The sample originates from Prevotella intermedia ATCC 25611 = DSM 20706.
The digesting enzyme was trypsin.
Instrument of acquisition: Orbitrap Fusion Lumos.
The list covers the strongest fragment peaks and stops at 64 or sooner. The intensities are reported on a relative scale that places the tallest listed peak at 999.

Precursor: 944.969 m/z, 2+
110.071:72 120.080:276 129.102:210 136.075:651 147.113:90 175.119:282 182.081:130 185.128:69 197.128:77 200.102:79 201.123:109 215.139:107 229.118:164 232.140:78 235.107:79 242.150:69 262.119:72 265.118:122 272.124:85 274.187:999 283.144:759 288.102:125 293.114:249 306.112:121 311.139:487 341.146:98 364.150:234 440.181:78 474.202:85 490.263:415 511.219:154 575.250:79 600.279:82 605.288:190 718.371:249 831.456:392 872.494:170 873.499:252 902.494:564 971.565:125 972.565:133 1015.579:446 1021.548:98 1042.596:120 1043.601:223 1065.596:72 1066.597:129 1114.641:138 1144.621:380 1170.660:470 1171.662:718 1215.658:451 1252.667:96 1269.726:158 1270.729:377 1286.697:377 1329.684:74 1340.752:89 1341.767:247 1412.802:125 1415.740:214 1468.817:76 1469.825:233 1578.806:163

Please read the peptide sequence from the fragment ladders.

Precursor m/z 944.969, charge 2+, neutral mass 1887.923 Da.

Take water plus a proton (19.018) as the start and read the y series from the C-terminus:
y1 175.119: +156.101 = R
y2 274.187: +99.068 = V
y4 490.263: +216.076 = tentatively D + T, or E + S, order unknown
y5 605.288: +115.025 = D
y6 718.371: +113.083 = L/I
y7 831.456: +113.085 = L/I
y8 902.494: +71.038 = A
y9 1015.579: +113.085 = L/I
y10 1144.621: +129.042 = E
y11 1215.658: +71.037 = A
y12 1286.697: +71.039 = A
y13 1415.740: +129.043 = E
y14 1578.806: +163.066 = Y
Remainder from the last y ion to MH+: 310.12 = tentatively F + Y, order unknown

The b ladder begins at 1.007 (a proton) and is read from the N-terminus:
b2 311.139: +310.132 = tentatively F + Y, order unknown
b3 474.202: +163.063 = Y

Combined: [310.132]YEAAELALLD[216.076]VR. These steps give only the mass of each gap. L is written for L/I.

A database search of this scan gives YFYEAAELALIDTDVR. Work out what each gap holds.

- YF: calculated 310.132, observed 310.132
- TD: calculated 216.075, observed 216.076
Its calculated mass is 1887.925 Da, and the precursor gives 1887.923.

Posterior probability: 0.99
Ions assigned: immonium F 120.080 | immonium Y 136.075 | y1 175.119 | int(LA) 185.128 | int(ID-CO) 201.123 | int(ID) 229.118 | int(YE-CO) 265.118 | int(EAA) 272.124 | y2 274.187 | a2 283.144 | int(YE) 293.114 | b2 311.139 | int(YEA) 364.150 | int(FYE) 440.181 | b3 474.202 | y4 490.263 | int(FYEA) 511.219 | y5 605.288 | y6 718.371 | y7 831.456 | y8 902.494 | y9 1015.579 | y10 1144.621 | y11 1215.658 | y12 1286.697 | y13 1415.740 | y14 1578.806
Apparently also in the isolation window: GTM(+15.99)IGAAVGAAVGAGTGALIGR [z=2] - y2 232.140 | b3 306.112 | y10 872.494 | y11 971.565 | y12 1042.596 | y14 1170.660 | y15 1269.726 | y18 1468.817